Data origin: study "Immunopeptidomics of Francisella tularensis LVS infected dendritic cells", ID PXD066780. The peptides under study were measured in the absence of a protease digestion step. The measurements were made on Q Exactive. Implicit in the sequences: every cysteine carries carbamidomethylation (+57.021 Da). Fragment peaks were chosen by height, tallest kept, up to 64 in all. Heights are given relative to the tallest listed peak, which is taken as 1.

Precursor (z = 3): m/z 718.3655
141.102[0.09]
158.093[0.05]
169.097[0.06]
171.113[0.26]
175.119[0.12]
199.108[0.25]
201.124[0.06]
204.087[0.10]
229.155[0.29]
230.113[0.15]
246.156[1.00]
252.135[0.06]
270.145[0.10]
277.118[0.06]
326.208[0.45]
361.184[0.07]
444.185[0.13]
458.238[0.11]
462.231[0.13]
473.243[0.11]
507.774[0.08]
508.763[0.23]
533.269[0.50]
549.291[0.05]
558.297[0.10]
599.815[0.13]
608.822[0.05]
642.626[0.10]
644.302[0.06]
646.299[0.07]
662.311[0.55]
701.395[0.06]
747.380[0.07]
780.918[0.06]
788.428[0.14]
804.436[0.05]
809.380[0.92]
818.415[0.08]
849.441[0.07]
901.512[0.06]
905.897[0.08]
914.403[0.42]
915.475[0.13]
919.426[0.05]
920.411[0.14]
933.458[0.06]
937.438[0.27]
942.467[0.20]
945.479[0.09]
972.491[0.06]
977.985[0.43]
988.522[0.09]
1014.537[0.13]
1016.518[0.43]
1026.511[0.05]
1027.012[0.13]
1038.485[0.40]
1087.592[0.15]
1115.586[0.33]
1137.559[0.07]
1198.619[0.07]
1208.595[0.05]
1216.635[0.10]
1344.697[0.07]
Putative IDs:
#1 TPAGEVRYAAVTQFEATDAR (confidence 90%)
Modified residues: none
Elemental formula: C93H145N27O32
Calculated monoisotopic mass: 2152.0549 Da
Error: +9.2 ppm
Explained intensity: 75%
Bonds covered: 15 of 19
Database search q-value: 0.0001
Taxon: Mus musculus
Peak assignments:
141.102[0.09] [int(PA-CO)]
158.093[0.05] [y1-NH3]
169.097[0.06] [int(PA)]
171.113[0.26] [a2]
175.119[0.12] [y1]
199.108[0.25] [b2]
201.124[0.06] [int(VT)]
204.087[0.10] [?]
229.155[0.29] [?]
230.113[0.15] [int(TQ)]
246.156[1.00] [y2]
252.135[0.06] [b3-H2O]
270.145[0.10] [b3]
277.118[0.06] [int(FE)]
326.208[0.45] [?]
361.184[0.07] [y3]
444.185[0.13] [?]
458.238[0.11] [?]
462.231[0.13] [y4]
473.243[0.11] [b9²⁺]
507.774[0.08] [?]
508.763[0.23] [b10²⁺]
533.269[0.50] [y5]
549.291[0.05] [b11-H2O²⁺]
558.297[0.10] [b11²⁺]
599.815[0.13] [b12-H2O²⁺]
608.822[0.05] [b12²⁺]
642.626[0.10] [?]
644.302[0.06] [y6-H2O]
646.299[0.07] [?]
662.311[0.55] [y6]
701.395[0.06] [?]
747.380[0.07] [?]
780.918[0.06] [?]
788.428[0.14] [?]
804.436[0.05] [?]
809.380[0.92] [y7]
818.415[0.08] [?]
849.441[0.07] [y15²⁺]
901.512[0.06] [?]
905.897[0.08] [?]
914.403[0.42] [?]
915.475[0.13] [?]
919.426[0.05] [y8-H2O]
920.411[0.14] [y8-NH3]
933.458[0.06] [y17-H2O²⁺]
937.438[0.27] [y8]
942.467[0.20] [y17²⁺]
945.479[0.09] [b9]
972.491[0.06] [?]
977.985[0.43] [y18²⁺]
988.522[0.09] [a10]
1014.537[0.13] [?]
1016.518[0.43] [b10]
1026.511[0.05] [y19²⁺]
1027.012[0.13] [?]
1038.485[0.40] [y9]
1087.592[0.15] [a11]
1115.586[0.33] [b11]
1137.559[0.07] [y10]
1198.619[0.07] [b12-H2O]
1208.595[0.05] [y11]
1216.635[0.10] [b12]
1344.697[0.07] [b13]